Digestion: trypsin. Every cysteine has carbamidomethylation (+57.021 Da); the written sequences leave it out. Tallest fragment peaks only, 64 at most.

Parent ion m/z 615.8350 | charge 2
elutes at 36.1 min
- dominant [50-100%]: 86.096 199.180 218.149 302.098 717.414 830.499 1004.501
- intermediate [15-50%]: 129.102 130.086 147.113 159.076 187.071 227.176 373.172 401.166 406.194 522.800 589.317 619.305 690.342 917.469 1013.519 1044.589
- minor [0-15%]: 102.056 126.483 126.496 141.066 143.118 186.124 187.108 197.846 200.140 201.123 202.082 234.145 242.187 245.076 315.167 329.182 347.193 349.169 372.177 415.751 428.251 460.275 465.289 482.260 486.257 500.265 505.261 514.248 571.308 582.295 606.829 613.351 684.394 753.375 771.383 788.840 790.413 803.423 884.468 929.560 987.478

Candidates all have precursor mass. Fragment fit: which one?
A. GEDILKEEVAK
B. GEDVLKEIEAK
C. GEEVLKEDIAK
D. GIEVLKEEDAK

Pick B, GEDVLKEIEAK. Match counts for b and y ions: 9 for A, 19 for B, 6 for C and 3 for D.

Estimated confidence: confident
Fragment annotation:
86.096,imm L/I
102.056,imm E
129.102,y1-18
130.086,y1-17
147.113,y1
159.076,a2
187.071,b2
200.140,y2-18
201.123,y2-17
218.149,y2
242.187,int(LK)
245.076,int(ED)
302.098,b3
329.182,y3-18
347.193,y3
372.177,int(EIE)
373.172,a4
401.166,b4
415.751,y7^2
460.275,y4
465.289,y8^2
486.257,a5
514.248,b5
522.800,y9^2
571.308,y5-18
589.317,y5
606.829,prec-18^2
717.414,y6
753.375,b7-18
771.383,b7
830.499,y7
884.468,b8
929.560,y8
1013.519,b9
1044.589,y9
Apparently also in the isolation window: LISNLANVGDSK, charge 2, m/z 615.84; its peaks: b2 227.176, y2 234.145, y3 349.169, y4 406.194, b4 428.251, y5 505.261, y6 619.305, y7 690.342, y8 803.423, y9 917.469, y10 1004.501